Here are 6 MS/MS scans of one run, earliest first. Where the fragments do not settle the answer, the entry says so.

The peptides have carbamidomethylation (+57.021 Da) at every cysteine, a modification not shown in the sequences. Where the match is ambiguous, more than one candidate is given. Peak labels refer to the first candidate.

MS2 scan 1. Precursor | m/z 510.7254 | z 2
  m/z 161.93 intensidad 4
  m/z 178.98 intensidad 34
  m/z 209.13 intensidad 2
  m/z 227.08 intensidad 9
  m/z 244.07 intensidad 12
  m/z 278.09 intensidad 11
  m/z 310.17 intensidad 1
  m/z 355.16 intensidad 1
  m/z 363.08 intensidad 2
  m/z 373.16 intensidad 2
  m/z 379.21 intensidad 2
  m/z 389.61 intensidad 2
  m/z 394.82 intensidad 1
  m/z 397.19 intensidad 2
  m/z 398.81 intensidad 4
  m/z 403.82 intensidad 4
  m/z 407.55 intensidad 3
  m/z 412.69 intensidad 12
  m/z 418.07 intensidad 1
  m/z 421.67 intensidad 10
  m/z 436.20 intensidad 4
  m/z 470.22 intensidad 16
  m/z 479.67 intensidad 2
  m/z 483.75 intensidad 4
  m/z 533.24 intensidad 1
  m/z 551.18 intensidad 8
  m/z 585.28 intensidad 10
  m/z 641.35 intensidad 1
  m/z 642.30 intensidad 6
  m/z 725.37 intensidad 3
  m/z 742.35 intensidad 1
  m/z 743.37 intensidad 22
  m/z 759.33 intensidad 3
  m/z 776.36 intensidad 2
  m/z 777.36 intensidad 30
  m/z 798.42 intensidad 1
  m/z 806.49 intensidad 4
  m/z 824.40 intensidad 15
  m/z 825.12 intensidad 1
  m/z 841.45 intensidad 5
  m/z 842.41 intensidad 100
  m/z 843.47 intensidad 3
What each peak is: 842.41 b8, 178.98 y1, 777.36 y7, 743.37 b7, 470.22 b4, 824.40 b8-H2O, 412.69 b8-H2O²⁺, 244.07 b2, 278.09 y2, 421.67 b8²⁺, 585.28 b5, 227.08 b2-NH3, 551.18 y5, 642.30 b6, 436.20 y4, 759.33 y7-H2O, 843.47 b8 isotope, 725.37 b7-H2O, 379.21 y3, 533.24 y5-H2O
Peptide: SRPEN(deam)GTVC
Estimated confidence: 99%
Precursor mass error: +2.0 ppm; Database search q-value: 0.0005

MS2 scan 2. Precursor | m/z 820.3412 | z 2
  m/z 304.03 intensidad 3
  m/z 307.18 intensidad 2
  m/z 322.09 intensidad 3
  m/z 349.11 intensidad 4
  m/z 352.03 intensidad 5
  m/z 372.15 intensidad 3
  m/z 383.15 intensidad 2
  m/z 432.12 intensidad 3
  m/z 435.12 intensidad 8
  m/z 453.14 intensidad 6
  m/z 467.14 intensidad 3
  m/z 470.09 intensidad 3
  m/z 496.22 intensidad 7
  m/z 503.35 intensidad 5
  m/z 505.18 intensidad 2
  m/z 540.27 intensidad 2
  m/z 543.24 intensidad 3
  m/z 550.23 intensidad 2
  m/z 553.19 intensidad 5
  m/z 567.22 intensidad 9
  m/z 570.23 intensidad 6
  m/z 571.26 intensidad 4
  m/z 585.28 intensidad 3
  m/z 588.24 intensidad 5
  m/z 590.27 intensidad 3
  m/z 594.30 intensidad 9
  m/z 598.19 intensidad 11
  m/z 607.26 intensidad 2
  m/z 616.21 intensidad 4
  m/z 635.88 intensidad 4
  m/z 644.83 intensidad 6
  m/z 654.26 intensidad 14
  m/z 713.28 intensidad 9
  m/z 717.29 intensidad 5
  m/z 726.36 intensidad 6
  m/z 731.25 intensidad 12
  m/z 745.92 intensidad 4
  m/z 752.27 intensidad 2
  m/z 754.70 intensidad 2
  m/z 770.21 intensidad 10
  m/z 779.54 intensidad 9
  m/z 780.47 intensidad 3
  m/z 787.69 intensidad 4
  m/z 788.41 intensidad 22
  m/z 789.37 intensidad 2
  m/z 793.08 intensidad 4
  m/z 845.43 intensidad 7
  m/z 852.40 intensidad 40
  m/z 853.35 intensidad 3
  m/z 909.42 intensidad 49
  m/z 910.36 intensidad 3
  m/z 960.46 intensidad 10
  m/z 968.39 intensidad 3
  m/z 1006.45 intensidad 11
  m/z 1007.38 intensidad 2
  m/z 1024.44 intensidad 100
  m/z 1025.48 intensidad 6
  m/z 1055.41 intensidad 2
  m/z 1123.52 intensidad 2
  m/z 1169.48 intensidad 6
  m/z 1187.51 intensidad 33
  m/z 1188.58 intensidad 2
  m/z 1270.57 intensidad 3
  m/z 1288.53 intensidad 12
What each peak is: 1024.44 y10, 909.42 y9, 852.40 y8, 1187.51 y11, 788.41 b7, 654.26 y6, 731.25 b6, 1288.53 y12, 598.19 b5-H2O, 1006.45 y10-H2O, 770.21 b7-H2O, 594.30 y11²⁺, 567.22 y5, 713.28 b6-H2O, 435.12 b4-H2O, 496.22 y4, 453.14 b4, 1169.48 y11-H2O, 644.83 y12²⁺, 1025.48 y10 isotope, 726.36 y13²⁺, 352.03 b3, 588.24 a5, 616.21 b5, 349.11 y3, 910.36 y9 isotope, 853.35 y8 isotope, 968.39 b9-H2O, 1270.57 y12-H2O, 1188.58 y11 isotope, 789.37 b7 isotope, 550.23 y5-NH3, 1055.41 b10-H2O
Peptide: MGYTYN(deam)GPTSAM(ox)SSR
Estimated confidence: 99%
Precursor mass error: +1.5 ppm; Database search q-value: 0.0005

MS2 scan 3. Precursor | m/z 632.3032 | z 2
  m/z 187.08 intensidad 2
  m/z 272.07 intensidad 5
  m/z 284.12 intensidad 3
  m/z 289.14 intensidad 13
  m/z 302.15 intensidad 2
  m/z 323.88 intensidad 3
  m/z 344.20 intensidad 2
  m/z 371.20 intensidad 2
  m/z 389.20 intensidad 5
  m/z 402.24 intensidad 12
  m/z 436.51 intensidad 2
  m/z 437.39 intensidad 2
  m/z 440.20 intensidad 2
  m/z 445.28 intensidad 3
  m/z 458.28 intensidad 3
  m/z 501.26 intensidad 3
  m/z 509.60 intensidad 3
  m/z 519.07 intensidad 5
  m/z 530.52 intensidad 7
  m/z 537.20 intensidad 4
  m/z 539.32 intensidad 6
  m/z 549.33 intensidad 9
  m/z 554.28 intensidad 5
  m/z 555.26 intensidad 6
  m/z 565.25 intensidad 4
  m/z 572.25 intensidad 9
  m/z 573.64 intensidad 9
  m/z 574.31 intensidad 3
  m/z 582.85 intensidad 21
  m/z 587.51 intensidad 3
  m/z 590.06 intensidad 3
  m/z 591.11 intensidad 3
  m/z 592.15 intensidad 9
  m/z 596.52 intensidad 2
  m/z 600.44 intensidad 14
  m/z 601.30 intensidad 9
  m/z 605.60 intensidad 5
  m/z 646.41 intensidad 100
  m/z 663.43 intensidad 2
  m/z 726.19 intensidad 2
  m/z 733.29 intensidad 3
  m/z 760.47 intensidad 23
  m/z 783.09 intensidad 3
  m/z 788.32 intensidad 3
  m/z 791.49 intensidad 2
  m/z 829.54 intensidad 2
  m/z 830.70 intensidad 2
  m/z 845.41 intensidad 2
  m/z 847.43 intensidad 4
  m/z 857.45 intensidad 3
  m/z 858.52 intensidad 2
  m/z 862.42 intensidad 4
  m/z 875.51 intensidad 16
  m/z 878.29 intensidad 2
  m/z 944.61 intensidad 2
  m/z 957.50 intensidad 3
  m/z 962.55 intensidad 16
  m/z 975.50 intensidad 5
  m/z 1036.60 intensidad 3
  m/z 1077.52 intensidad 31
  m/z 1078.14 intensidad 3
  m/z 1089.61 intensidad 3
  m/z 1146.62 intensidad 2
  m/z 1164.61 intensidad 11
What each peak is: 646.41 y5, 1077.52 y9, 760.47 y6, 582.85 y10²⁺, 875.51 y7, 962.55 y8, 289.14 y2, 402.24 y3, 1164.61 y10, 549.33 y4, 539.32 y9²⁺, 975.50 b9, 389.20 b4, 862.42 b8, 1089.61 b10, 957.50 b9-H2O, 284.12 b3-H2O, 857.45 y7-H2O, 323.88 y5²⁺, 371.20 b4-H2O, 1146.62 y10-H2O, 187.08 b2, 845.41 b8-NH3, 302.15 b3
Peptide: VSDSS(fo)NPFLNR
Estimated confidence: 85%
Other possibilities: something unlisted (15%)
Precursor mass error: +2.1 ppm; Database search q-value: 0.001

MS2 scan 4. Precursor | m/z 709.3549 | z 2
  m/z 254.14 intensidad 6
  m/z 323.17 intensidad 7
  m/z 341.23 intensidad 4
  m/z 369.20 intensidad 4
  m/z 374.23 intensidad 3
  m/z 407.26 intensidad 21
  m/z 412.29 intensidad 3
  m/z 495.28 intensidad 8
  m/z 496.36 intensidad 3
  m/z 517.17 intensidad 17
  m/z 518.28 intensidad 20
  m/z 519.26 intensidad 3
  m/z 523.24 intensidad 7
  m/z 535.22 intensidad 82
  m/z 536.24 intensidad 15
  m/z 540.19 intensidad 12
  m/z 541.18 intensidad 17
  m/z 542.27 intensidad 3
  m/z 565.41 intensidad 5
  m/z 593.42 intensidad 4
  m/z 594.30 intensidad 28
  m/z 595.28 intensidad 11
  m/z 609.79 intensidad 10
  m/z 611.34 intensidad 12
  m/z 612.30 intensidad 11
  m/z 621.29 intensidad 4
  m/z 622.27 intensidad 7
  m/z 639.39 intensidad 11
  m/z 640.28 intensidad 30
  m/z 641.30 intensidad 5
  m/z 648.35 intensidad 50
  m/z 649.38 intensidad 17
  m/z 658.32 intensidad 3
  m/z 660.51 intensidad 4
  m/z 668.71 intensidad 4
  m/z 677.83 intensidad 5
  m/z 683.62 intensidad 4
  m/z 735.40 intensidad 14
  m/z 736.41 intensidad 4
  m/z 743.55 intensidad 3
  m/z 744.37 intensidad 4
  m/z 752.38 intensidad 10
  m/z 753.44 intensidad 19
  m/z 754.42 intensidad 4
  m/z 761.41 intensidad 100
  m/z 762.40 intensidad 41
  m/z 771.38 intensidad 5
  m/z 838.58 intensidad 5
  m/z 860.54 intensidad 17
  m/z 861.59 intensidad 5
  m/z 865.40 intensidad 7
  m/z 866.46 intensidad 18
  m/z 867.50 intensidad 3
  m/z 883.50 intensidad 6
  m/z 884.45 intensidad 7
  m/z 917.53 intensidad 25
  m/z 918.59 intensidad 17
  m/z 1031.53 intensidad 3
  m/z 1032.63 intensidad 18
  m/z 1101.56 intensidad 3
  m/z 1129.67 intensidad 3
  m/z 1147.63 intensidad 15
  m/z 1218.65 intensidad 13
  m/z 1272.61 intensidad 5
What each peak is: 761.41 y6, 535.22 y4, 648.35 y5, 762.40 y6 isotope, 640.28 b7-NH3, 917.53 y8, 407.26 y3, 518.28 y4-NH3, 753.44 b8-NH3, 866.46 b9-NH3, 860.54 y7, 918.59 y8 isotope, 541.18 b6-NH3, 517.17 y4-H2O, 649.38 y5 isotope, 536.24 y4 isotope, 540.19 b6-H2O, 752.38 b8-H2O, 609.79 y11²⁺, 865.40 b9-H2O, 883.50 b9, 254.14 b3-H2O, 641.30 b7-NH3 isotope, 861.59 y7 isotope, 744.37 y6-NH3, 754.42 b8-NH3 isotope, 369.20 b4-H2O, 519.26 y4-NH3 isotope, 867.50 b9-NH3 isotope, 542.27 b6-NH3 isotope, 1031.53 y9, 743.55 y6-H2O
Peptide: EAAS(fo)NGVLIQMEK
Estimated confidence: 45%
Other possibilities: (fo)-EAASNGVLIQMEK (40%); something unlisted (15%)

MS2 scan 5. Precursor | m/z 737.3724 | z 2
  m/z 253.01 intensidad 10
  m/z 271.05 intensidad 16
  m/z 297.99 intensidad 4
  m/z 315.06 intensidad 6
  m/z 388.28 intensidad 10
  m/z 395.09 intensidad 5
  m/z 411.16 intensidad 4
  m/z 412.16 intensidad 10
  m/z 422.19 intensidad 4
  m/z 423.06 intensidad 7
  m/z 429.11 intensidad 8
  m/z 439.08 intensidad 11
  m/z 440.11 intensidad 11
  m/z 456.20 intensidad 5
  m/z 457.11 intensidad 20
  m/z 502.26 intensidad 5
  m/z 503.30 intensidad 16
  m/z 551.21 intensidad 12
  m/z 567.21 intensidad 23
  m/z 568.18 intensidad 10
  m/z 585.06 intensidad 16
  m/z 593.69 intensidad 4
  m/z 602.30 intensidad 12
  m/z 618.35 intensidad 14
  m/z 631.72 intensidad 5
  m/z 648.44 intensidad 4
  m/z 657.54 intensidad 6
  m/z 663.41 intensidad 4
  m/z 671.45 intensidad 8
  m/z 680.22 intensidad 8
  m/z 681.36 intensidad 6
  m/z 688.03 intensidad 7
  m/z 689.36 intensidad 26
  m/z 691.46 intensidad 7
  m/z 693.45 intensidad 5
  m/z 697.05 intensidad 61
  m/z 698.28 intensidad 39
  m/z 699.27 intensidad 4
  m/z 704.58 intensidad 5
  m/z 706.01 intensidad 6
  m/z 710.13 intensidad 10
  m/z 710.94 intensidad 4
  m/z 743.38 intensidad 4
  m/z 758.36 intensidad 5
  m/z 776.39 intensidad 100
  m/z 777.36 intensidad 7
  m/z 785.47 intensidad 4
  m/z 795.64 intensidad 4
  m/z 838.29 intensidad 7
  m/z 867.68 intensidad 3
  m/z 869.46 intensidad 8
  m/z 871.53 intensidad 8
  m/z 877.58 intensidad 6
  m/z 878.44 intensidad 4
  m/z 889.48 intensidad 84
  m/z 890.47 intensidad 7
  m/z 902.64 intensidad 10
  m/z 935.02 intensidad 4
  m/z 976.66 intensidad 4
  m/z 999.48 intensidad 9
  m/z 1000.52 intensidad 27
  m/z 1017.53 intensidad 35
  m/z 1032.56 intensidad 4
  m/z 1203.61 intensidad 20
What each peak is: 776.39 y7, 889.48 y8, 1017.53 y9, 1000.52 y9-NH3, 689.36 y6, 567.21 b4-H2O, 457.11 b3, 1203.61 y10, 503.30 y4, 271.05 b2, 618.35 y5, 602.30 y10²⁺, 439.08 b3-H2O, 388.28 y3, 253.01 b2-H2O, 999.48 y9-H2O, 671.45 y6-H2O, 871.53 y8-H2O, 680.22 b5-H2O, 429.11 a3, 777.36 y7 isotope, 838.29 b7-H2O, 890.47 y8 isotope, 758.36 y7-H2O, 785.47 b6
Peptide: (fo)-NQWQLSADDLKK
Estimated confidence: 75%
Other possibilities: something unlisted (25%)

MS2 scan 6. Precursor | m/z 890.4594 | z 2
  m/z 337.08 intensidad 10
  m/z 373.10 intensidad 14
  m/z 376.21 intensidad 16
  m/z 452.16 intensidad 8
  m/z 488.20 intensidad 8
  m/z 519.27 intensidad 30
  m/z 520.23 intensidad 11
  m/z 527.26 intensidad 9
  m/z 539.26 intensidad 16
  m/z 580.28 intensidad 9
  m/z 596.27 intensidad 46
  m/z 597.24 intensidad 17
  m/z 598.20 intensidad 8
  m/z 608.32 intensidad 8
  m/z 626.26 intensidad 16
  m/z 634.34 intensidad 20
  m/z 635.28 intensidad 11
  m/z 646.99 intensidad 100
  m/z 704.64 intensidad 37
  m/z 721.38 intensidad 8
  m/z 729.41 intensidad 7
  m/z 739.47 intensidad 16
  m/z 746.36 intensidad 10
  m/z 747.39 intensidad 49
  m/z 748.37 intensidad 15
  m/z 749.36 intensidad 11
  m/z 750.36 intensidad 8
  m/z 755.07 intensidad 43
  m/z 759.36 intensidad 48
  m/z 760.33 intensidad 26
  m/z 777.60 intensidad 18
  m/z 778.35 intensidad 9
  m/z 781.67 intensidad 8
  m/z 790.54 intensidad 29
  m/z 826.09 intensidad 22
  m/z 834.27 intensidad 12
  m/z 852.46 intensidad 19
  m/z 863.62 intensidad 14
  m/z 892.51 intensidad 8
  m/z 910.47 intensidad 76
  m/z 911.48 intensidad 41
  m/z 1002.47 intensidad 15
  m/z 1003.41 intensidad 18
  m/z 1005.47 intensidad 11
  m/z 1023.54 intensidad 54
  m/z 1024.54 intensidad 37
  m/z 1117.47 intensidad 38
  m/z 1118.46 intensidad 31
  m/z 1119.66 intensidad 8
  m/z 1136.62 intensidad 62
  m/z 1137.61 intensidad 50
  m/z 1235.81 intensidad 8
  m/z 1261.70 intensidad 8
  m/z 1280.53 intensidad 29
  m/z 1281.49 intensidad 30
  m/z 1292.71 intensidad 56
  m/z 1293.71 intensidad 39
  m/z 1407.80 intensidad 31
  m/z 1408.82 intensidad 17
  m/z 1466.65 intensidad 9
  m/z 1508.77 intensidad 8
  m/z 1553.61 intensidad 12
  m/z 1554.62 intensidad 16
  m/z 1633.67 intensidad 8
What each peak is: 646.99 y11²⁺, 910.47 y7, 1136.62 y9, 1292.71 y11, 1023.54 y8, 1137.61 y9 isotope, 747.39 y6, 755.07 y13²⁺, 911.48 y7 isotope, 1293.71 y11 isotope, 704.64 y12²⁺, 1024.54 y8 isotope, 1407.80 y12, 519.27 y4, 790.54 y14²⁺, 826.09 y15²⁺, 634.34 y5, 852.46 b9-H2O, 1408.82 y12 isotope, 626.26 b7-H2O, 748.37 y6 isotope, 373.10 b4, 520.23 y4 isotope, 635.28 y5 isotope, 1005.47 y8-H2O or a10, 527.26 b6-H2O, 1508.77 y13, 1633.67 b15, 1261.70 b12, 781.67 y14-H2O²⁺, 892.51 y7-H2O, 488.20 b5, 1235.81 y10
Peptide: EAATN(deam)GVLLYLDKEDK
Estimated confidence: 99%
Precursor mass error: +5.9 ppm; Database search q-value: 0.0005

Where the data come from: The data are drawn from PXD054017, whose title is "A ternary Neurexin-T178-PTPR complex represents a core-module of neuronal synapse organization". Species listed for the study: Mus musculus and Rattus norvegicus. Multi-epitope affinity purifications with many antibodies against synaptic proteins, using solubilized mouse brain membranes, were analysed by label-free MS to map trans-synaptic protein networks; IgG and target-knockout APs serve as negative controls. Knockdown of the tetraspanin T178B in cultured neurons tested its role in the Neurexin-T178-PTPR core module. The sample: material: brain membrane fraction; treatment: affinity purification with anti-NRX1-3; method: Orbitrap Elite, CID top10. Digestion enzyme: trypsin. Acquired with CID fragmentation. Fragments were measured at unit resolution, so match them within 0.5 m/z.